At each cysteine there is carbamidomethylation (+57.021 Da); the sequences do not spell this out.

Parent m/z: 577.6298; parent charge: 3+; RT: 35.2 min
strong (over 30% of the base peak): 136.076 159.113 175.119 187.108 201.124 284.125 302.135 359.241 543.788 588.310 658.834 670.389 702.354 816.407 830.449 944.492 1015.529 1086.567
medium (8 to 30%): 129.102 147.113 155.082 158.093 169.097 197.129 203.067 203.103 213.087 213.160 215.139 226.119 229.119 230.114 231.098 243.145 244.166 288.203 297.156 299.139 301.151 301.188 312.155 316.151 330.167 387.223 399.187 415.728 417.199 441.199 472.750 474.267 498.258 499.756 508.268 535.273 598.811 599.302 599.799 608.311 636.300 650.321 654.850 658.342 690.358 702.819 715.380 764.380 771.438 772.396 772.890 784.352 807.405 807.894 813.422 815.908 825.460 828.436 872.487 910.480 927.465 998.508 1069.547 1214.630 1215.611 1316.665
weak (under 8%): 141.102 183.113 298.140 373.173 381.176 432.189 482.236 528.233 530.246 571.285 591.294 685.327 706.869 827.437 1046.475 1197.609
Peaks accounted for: 158.093: y1-NH3 | 159.113: a2 | 169.097: b2-H2O | 175.119: y1 | 187.108: b2 | 197.129: int(LT-H2O) | 201.124: int(DL-CO) | 203.067: int(SD) | 203.103: int(TQ(deam)-CO) | 213.087: int(TQ(deam)-H2O) | 215.139: int(LT) | 229.119: int(DL) | 231.098: int(TQ(deam)) | 243.145: int(NK) | 284.125: b3-H2O | 288.203: y2 | 298.140: int(SDL-H2O) | 302.135: b3 | 312.155: int(DLT-H2O) | 316.151: int(SDL) | 330.167: int(DLT) | 359.241: y3 | 373.173: int(TQ(deam)AA) | 415.728: y7^2+ | 417.199: int(SDLT) | 472.750: y8^2+ | 474.267: y4 | 498.258: b5-H2O | 499.756: y9-NH3^2+ | 508.268: y9^2+ | 535.273: y10-NH3^2+ | 543.788: y10^2+ | 571.285: y5-NH3 | 588.310: y5 | 599.302: y11-H2O^2+ | 599.799: y11-NH3^2+ | 608.311: y11^2+ | 650.321: y12-NH3^2+ | 658.834: y12^2+ | 685.327: y6-NH3 | 702.354: y6 | 706.869: y13-NH3^2+ | 715.380: y13^2+ | 764.380: y14-NH3^2+ | 772.890: y14^2+ | 807.405: y15-H2O^2+ | 807.894: y15-NH3^2+ | 813.422: y7-NH3 | 816.407: y15^2+ | 830.449: y7 | 927.465: y8-NH3 | 944.492: y8 | 998.508: y9-NH3 | 1015.529: y9 | 1069.547: y10-NH3 | 1086.567: y10 | 1197.609: y11-H2O | 1215.611: y11 | 1316.665: y12
Peptide candidates:
1) VSDLTQ(deam)AANKNNDALR, 99%
Modified residues: deamidation on Q6
Formula: C70H119N23O28
Calculated mass: 1729.8595 Da
Intensity explained: 73%
Bonds covered: 15 of 15
Source protein: Desmin (DES, P17661)
Location: 300-315
Taxon: Homo sapiens
Residues whose order the peaks leave open: none

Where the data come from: Sample source (organism): Homo sapiens. Experimental condition: clinical group: histologically normal; time: fetal; material: heart; extract: basic reversed-phase peptide fractionation; method: basic reversed-phase fractionation, LTQ Orbitrap Elite; fraction: 22. The digest was prepared with trypsin. The fragments were produced by HCD.